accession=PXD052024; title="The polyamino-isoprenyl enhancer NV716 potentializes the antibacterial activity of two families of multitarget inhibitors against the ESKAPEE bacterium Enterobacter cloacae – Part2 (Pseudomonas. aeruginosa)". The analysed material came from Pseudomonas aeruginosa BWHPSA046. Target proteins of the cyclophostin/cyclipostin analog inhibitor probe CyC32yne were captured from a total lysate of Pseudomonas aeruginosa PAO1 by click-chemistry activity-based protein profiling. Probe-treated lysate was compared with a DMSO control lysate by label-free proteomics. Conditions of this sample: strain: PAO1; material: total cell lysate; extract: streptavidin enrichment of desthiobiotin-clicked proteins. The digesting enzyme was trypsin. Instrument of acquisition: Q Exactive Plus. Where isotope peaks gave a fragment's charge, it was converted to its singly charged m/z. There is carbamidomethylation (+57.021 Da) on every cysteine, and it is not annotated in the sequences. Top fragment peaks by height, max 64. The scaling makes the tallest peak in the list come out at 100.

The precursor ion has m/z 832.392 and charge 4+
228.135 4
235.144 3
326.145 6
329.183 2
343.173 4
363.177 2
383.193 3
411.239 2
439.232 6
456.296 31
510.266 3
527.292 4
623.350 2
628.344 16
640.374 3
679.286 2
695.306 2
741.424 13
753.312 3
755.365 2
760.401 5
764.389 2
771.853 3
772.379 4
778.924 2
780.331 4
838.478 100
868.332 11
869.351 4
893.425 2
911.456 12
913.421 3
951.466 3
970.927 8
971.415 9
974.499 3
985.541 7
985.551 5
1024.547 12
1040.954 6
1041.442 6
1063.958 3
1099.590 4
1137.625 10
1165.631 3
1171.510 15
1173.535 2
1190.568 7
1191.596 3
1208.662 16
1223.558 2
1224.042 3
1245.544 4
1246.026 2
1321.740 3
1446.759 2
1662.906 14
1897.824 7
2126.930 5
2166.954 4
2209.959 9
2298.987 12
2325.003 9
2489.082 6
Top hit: AGPHSTSDDPSK(+43.01)YRPADDWTNFPLGDPIAR, outside chance
Precursor neutral mass: 3325.539 Da
Identified fragments: y(4) 456.296, y(6) +GD 628.344, y(7) +L 741.424, y(8) +P 838.478, y(9) +F 985.551, y(10) +N 1099.590, b(4) 363.177, b(8) 753.312, b(9) +D 868.332, b(14)^2+ 771.853, b(17)^2+ +PAD 913.421, b(18)^2+ +D 970.927, b(19) +W 2126.930, b(19)^2+ 1063.958, b(21)^2+ +TN 1171.510, b(22) +F 2489.082, b(20)-H2O 2209.959, b(21)-NH3 2325.003, internal HST 326.145, internal PLGD 383.193